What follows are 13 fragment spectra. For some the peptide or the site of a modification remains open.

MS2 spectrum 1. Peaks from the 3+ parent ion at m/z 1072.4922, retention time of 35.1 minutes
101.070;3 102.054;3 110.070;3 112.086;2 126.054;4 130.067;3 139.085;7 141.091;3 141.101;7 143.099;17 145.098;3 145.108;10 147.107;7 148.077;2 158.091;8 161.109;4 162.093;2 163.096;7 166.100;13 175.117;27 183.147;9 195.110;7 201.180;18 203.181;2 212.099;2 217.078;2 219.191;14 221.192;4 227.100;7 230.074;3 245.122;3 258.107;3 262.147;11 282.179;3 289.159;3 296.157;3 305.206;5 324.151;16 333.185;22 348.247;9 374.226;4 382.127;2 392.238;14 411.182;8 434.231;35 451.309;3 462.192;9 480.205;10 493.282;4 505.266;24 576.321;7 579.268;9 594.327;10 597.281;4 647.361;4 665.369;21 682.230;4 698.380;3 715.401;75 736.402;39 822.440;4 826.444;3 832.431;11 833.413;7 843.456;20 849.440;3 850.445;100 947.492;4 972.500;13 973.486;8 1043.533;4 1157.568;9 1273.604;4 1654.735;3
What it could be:
#1 [+304.2054]-STTAANPPES[+79.9663]SVSSNEDNAEQPLATASR, less likely
#2 [+304.2054]-STTAANPPESS[+79.9663]VSSNEDNAEQPLATASR, less likely
#3 [+304.2054]-STTAANPPESSVS[+79.9663]SNEDNAEQPLATASR, less likely
#4 [+304.2054]-STTAANPPESSVSS[+79.9663]NEDNAEQPLATASR, less likely
Localization is not certain.
Matched peaks for the leading candidate:
b(6): 850.45
y(7): 715.40
b(5): 736.40
y(4): 434.23
y(1): 175.12
y(5): 505.27
y(3): 333.19
b(4): 665.37
y(8): 843.46
internal PPE: 324.15
b(1): 392.24
y(9): 972.50
y(2): 262.15
b(6)-H2O: 832.43
b(3): 594.33
y(11): 1157.57
y(1)-NH3: 158.09
b(3)-H2O: 576.32
internal PP: 195.11
b(6)-NH3: 833.41
internal PE: 227.10
tag ion: 305.21
b(7): 947.49
y(10): 1043.53
b(2): 493.28
b(4)-H2O: 647.36
internal DN: 230.07
y(2)-NH3: 245.12
internal PLA: 282.18
internal EQ: 258.11
imm(Q): 101.07
imm(E): 102.05
y(7)-NH3: 698.38
imm(R-NH3): 112.09
internal NP: 212.10

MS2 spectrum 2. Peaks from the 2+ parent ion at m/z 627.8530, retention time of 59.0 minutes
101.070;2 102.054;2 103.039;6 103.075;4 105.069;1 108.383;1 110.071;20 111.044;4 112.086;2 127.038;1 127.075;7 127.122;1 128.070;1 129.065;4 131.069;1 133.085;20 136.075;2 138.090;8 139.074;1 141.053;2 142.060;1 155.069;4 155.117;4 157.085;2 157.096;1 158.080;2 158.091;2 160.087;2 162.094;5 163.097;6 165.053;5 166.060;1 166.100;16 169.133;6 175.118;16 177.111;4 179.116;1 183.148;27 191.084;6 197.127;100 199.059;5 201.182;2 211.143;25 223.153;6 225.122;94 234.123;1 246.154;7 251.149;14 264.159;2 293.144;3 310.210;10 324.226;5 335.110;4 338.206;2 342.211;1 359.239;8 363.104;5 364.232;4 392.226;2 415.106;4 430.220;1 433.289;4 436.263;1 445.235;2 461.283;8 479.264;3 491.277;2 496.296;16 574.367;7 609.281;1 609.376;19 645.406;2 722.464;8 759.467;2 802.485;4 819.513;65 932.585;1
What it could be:
#1 [+42.0106]-S[+79.9663]IIPLLHLAR, almost certain
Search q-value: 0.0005
Matched peaks:
b(2)-H3PO4: 225.12
y(7): 819.51
internal IP-CO: 183.15
internal IP: 211.14
imm(H): 110.07
y(5): 609.38
y(1): 175.12
y(4): 496.30
internal LH: 251.15
y(6): 722.46
y(3): 359.24
internal PLLH: 461.28
y(2): 246.15
internal PLLHL: 574.37
internal LH-CO: 223.15
internal IIP: 324.23
internal LLH: 364.23
y(7)-NH3: 802.49
y(4)-NH3: 479.26
internal PLLHLA: 645.41
b(3)-H3PO4: 338.21
imm(R-NH3): 112.09
y(1)-NH3: 158.09
y(3)-NH3: 342.21

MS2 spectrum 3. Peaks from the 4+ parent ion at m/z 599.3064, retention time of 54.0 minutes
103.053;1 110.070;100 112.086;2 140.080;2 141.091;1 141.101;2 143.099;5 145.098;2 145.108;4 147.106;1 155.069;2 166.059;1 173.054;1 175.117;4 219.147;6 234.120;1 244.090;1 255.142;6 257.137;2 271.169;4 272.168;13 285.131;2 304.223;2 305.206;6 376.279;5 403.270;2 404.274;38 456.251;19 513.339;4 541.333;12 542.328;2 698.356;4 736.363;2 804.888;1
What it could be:
#1 [+304.2054]-VHFVDGANFLRPNS[+79.9663]PSPR, highly likely
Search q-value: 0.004
Matched peaks:
imm(H): 110.07
b(1): 404.27
y(4): 456.25
y(2): 272.17
b(2): 541.33
y(2)-NH3: 255.14
tag ion: 305.21
a(1): 376.28
y(1): 175.12
b(2)²⁺: 271.17
a(2): 513.34
y(7)-H3PO4: 736.36
internal HF: 285.13
imm(R-NH3): 112.09
internal HF-CO: 257.14
internal DGA: 244.09
internal DG: 173.05

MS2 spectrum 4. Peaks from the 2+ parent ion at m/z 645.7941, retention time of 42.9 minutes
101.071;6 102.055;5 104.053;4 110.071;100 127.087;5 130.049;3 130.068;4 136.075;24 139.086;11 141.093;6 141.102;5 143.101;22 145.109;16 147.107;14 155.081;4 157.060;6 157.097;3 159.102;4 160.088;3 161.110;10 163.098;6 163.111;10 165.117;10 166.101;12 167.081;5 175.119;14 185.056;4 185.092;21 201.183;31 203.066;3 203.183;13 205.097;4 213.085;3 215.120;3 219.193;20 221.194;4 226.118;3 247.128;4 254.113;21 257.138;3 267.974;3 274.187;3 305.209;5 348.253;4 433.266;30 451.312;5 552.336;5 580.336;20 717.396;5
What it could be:
#1 [+304.2054]-QFHFGSS[+79.9663]P, more likely than not
#2 [+304.2054]-QFHFGS[+79.9663]SP, less likely
Localization is not certain.
Matched peaks for the leading candidate:
imm(H): 110.07
b(1): 433.27
y(2)-H3PO4: 185.09
b(2): 580.34
imm(Q): 101.07
b(3): 717.40
a(2): 552.34

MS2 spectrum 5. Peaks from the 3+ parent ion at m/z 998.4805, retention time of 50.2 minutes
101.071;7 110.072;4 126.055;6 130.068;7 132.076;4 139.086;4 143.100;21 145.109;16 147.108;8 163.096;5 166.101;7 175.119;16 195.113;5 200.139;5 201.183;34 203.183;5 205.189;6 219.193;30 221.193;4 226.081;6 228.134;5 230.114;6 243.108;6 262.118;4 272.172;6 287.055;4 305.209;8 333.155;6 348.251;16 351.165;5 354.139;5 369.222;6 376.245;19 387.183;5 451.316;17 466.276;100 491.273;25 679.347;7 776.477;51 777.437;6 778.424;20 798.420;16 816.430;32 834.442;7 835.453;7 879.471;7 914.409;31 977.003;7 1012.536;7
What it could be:
#1 [+304.2054]-ANSTVTQNQVNLFNEDPPSS[+79.9663]PPPR, more likely than not
#2 [+304.2054]-ANSTVTQNQVNLFNEDPPS[+79.9663]SPPPR, less likely
Localization is not certain.
Matched peaks for the leading candidate:
y(4): 466.28
y(8)-H3PO4: 816.43
y(8): 914.41
b(1): 376.25
a(1): 348.25
y(1): 175.12
tag ion: 305.21
imm(Q): 101.07
y(2): 272.17
b(5): 777.44
y(3): 369.22

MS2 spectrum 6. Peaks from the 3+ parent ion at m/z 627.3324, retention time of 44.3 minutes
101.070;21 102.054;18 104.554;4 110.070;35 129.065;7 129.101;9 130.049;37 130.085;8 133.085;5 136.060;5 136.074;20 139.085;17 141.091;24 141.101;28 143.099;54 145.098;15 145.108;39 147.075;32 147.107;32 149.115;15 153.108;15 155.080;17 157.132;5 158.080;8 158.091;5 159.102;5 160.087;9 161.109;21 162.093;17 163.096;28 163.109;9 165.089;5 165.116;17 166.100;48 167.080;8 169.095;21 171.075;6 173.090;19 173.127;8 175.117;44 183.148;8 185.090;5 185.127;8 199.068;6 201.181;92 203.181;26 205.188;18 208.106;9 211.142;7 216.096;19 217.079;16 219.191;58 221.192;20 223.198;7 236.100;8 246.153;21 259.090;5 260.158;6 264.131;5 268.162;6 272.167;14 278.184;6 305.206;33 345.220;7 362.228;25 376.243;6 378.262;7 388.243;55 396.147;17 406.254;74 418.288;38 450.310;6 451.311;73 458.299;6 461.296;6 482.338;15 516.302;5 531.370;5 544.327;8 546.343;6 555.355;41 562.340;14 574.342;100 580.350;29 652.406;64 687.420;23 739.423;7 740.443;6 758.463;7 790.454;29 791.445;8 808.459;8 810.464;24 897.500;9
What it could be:
#1 [+304.2054]-TPAIATDSS[+79.9663]PPLVAR, about even
#2 [+304.2054]-TPAIATDS[+79.9663]SPPLVAR, less likely
#3 [+304.2054]-TPAIAT[+79.9663]DSSPPLVAR, less likely
Localization is not certain.
Matched peaks for the leading candidate:
b(3): 574.34
b(1): 406.25
y(6): 652.41
y(1): 175.12
y(5): 555.36
b(4): 687.42
y(2): 246.15
y(8)-H3PO4: 808.46
b(5): 758.46
y(3): 345.22
a(1): 378.26
a(3): 546.34
y(5)²⁺: 278.18
y(4): 458.30
y(1)-NH3: 158.09

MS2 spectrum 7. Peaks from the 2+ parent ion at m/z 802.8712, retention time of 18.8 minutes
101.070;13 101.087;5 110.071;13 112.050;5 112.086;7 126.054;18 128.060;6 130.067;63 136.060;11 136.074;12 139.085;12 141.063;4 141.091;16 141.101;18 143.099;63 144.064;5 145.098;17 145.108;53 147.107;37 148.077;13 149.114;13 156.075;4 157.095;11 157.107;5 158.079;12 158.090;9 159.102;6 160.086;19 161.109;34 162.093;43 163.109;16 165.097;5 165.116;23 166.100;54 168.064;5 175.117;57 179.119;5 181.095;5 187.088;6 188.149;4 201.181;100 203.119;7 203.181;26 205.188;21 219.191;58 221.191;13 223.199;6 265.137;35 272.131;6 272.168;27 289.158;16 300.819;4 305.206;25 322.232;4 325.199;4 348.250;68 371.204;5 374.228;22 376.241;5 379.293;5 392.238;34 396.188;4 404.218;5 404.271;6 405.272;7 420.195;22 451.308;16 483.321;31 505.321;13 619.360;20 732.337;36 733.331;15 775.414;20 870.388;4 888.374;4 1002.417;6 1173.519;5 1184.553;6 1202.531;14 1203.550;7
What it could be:
#1 [+304.2054]-SINSS[+79.9663]PTNMNR, highly likely
#2 [+304.2054]-SINS[+79.9663]SPTNMNR, less likely
Localization is not certain.
Matched peaks for the leading candidate:
y(1): 175.12
y(6): 732.34
b(1): 392.24
tag ion: 305.21
y(3): 420.20
b(5)-H3PO4: 775.41
b(3): 619.36
y(2): 289.16
b(2): 505.32
y(1)-NH3: 158.09
imm(R-NH3): 112.09
y(2)-NH3: 272.13
y(9)-H3PO4: 1002.42
y(1)-H2O: 157.11
y(8)-H3PO4: 888.37

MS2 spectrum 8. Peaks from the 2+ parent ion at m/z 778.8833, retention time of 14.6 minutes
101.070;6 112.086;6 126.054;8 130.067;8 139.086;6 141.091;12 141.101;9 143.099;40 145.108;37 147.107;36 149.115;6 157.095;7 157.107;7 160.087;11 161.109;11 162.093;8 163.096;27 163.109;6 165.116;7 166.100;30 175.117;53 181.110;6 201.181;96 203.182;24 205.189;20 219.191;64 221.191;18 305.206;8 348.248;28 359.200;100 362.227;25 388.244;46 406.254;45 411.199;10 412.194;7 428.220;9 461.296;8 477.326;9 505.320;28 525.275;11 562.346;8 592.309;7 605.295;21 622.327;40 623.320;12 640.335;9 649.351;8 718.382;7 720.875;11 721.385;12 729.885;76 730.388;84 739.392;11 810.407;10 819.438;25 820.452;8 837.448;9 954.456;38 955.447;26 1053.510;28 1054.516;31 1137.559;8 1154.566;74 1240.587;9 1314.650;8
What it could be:
#1 [+304.2054]-TVGSSTPPS[+79.9663]PSR, highly likely
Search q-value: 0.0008
Matched peaks:
y(3): 359.20
prec-H3PO4²⁺ isotope: 730.39
prec-H3PO4²⁺: 729.89
y(1): 175.12
b(1): 406.25
y(6)-H3PO4: 622.33
y(10)-H3PO4: 954.46
y(11)-H3PO4 isotope: 1054.52
b(2): 505.32
y(11)-H3PO4: 1053.51
b(6)-H2O: 819.44
y(5)-H3PO4: 525.28
y(8)-H3PO4: 810.41
a(2): 477.33
b(6): 837.45
y(4)-H3PO4: 428.22
b(3): 562.35
y(1)-H2O: 157.11
b(5)-H2O: 718.38
imm(R-NH3): 112.09

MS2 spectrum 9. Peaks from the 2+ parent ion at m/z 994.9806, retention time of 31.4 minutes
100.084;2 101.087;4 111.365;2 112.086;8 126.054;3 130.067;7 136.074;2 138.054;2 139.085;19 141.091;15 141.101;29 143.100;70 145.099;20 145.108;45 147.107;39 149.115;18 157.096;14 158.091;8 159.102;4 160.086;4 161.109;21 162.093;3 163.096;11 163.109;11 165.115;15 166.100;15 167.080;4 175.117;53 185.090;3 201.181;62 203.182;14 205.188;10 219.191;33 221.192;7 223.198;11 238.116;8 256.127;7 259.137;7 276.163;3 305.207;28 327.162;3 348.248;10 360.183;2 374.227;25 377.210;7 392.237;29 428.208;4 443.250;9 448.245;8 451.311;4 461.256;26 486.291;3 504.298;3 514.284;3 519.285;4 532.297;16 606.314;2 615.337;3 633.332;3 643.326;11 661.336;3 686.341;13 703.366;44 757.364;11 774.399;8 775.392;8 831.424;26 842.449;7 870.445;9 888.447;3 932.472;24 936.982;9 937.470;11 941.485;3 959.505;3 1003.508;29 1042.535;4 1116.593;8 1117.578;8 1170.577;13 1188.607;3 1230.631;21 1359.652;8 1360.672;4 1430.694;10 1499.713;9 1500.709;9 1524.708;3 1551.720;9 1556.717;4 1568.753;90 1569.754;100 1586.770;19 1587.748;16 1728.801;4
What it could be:
#1 [+304.2054]-SS[+79.9663]AENLATGAPSAATTR, more likely than not
#2 [+304.2054]-S[+79.9663]SAENLATGAPSAATTR, less likely
Localization is not certain.
Matched peaks for the leading candidate:
y(1): 175.12
y(7): 703.37
b(1): 392.24
y(11): 1003.51
tag ion: 305.21
y(9): 831.42
b(2)-H3PO4: 461.26
y(10): 932.47
y(13): 1230.63
b(3)-H3PO4: 532.30
y(7)-NH3: 686.34
y(15): 1430.69
y(16)-H3PO4 isotope: 1500.71
y(16)-H3PO4: 1499.71
y(4): 448.25
b(9)-H3PO4: 1117.58
y(12): 1116.59
y(1)-NH3: 158.09
imm(R-NH3): 112.09
internal APS-H2O: 238.12
y(8): 774.40
internal APS: 256.13
y(3): 377.21
y(2)-NH3: 259.14
y(5): 519.29
internal AENL: 428.21
internal TGAP: 327.16
b(10)-H3PO4: 1188.61
b(4)-H3PO4: 661.34
y(2): 276.16
b(7)-H3PO4: 959.51
y(3)-NH3: 360.18
y(6): 606.31

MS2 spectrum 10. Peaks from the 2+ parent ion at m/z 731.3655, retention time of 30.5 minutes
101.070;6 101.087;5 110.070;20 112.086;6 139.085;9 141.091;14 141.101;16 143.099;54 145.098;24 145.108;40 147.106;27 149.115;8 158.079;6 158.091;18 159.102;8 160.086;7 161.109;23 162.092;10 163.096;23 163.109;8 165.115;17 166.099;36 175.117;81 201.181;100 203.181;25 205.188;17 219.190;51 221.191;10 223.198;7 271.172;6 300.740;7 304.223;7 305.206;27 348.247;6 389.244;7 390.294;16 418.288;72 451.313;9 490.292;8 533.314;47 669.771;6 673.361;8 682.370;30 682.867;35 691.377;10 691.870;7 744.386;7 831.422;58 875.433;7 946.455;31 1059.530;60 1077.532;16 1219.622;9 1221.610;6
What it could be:
#1 [+304.2054]-LDSAS[+79.9663]NTTLR, highly likely
#2 [+304.2054]-LDSASNT[+79.9663]TLR, less likely
#3 [+304.2054]-LDS[+79.9663]ASNTTLR, less likely
Localization is not certain.
Matched peaks for the leading candidate:
y(1): 175.12
y(8)-H3PO4: 831.42
b(2): 533.31
prec-H3PO4²⁺ isotope: 682.87
y(9)-H3PO4: 946.46
prec-H3PO4²⁺: 682.37
y(1)-NH3: 158.09
a(1): 390.29
y(4): 490.29
y(6)-H3PO4: 673.36
y(3): 389.24
y(7)-H3PO4: 744.39
imm(R-NH3): 112.09
y(2)-NH3: 271.17

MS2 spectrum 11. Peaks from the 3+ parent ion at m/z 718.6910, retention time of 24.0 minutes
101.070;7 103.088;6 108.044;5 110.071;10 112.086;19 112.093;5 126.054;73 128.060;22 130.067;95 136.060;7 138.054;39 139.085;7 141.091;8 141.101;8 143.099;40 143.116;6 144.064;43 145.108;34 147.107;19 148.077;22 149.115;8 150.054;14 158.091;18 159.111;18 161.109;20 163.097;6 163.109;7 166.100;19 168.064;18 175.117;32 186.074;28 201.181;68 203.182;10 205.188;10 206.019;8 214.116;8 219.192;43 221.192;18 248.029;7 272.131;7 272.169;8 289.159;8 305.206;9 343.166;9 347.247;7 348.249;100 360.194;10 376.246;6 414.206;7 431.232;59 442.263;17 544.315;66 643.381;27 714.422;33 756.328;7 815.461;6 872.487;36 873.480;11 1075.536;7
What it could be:
#1 [+304.2054]-HRSVS[+79.9663]ESDGTAVIAAGGR, about even
#2 [+304.2054]-HRSVSES[+79.9663]DGTAVIAAGGR, less likely
#3 [+304.2054]-HRS[+79.9663]VSESDGTAVIAAGGR, less likely
Localization is not certain.
Matched peaks for the leading candidate:
y(6): 544.32
y(5): 431.23
y(10): 872.49
y(8): 714.42
y(1): 175.12
y(7): 643.38
imm(R-NH3): 112.09
y(1)-NH3: 158.09
b(1): 442.26
y(4): 360.19
imm(H): 110.07
y(4)-NH3: 343.17
y(3): 289.16
b(11)²⁺: 756.33
y(3)-NH3: 272.13
y(5)-NH3: 414.21
y(9): 815.46

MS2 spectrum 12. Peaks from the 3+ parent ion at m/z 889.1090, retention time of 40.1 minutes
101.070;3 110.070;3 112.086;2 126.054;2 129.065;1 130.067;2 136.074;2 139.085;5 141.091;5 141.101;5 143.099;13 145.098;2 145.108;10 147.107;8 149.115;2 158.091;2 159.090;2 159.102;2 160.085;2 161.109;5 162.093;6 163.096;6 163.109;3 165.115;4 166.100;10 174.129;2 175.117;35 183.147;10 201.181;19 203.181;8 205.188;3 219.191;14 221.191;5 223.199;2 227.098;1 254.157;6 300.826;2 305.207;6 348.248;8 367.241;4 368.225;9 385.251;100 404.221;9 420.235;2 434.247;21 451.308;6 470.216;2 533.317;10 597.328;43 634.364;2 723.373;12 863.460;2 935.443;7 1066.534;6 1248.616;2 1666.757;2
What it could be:
#1 [+304.2054]-EVTTQTTNS[+79.9663]PRPIGSDPDPLR, about even
#2 [+304.2054]-EVTTQT[+79.9663]TNSPRPIGSDPDPLR, less likely
#3 [+304.2054]-EVTTQTT[+79.9663]NSPRPIGSDPDPLR, less likely
#4 [+304.2054]-EVTT[+79.9663]QTTNSPRPIGSDPDPLR, less likely
Localization is not certain.
Matched peaks for the leading candidate:
y(3): 385.25
y(5): 597.33
y(1): 175.12
b(1): 434.25
b(2): 533.32
y(3)-NH3: 368.23
tag ion: 305.21
y(10): 1066.53
internal PR: 254.16
y(3)-H2O: 367.24
imm(Q): 101.07
b(9)-H3PO4: 1248.62
imm(R-NH3): 112.09
b(3): 634.36
y(1)-NH3: 158.09
b(5): 863.46
internal PIGSD: 470.22

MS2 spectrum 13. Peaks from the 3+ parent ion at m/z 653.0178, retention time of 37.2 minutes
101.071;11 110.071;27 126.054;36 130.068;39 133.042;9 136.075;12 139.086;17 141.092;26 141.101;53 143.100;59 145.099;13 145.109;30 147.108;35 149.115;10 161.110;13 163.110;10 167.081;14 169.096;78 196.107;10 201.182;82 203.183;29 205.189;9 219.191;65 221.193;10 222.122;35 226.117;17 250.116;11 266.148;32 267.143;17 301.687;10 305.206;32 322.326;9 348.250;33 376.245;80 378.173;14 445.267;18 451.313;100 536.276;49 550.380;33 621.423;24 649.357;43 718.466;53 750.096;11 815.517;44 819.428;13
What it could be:
#1 [+304.2054]-AC[+57.0215]LTS[+79.9663]PQPPAVK[+304.2054], more likely than not
#2 [+304.2054]-AC[+57.0215]LT[+79.9663]SPQPPAVK[+304.2054], less likely
Localization is not certain.
Matched peaks for the leading candidate:
y(1): 451.31
b(1): 376.25
y(4): 718.47
b(2): 536.28
y(5): 815.52
b(3): 649.36
y(2): 550.38
a(1): 348.25
internal PPA: 266.15
tag ion: 305.21
y(3): 621.42
b(5)-H3PO4: 819.43
imm(Q): 101.07
imm(C(cam)): 133.04

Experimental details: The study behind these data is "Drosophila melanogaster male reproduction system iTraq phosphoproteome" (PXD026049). Sampled organism(s): Drosophila melanogaster. Sample details: material: male reproductive system (testis, accessory gland, ejaculatory duct, ejaculatory bulb); extract: TiO2 phosphopeptide enrichment; mixed conditions: Wolbachia wMel-infected and uninfected males, 3 replicates each. Proteolysis was carried out with trypsin. Tandem mass spectra were obtained on Q Exactive HF by means of HCD fragmentation.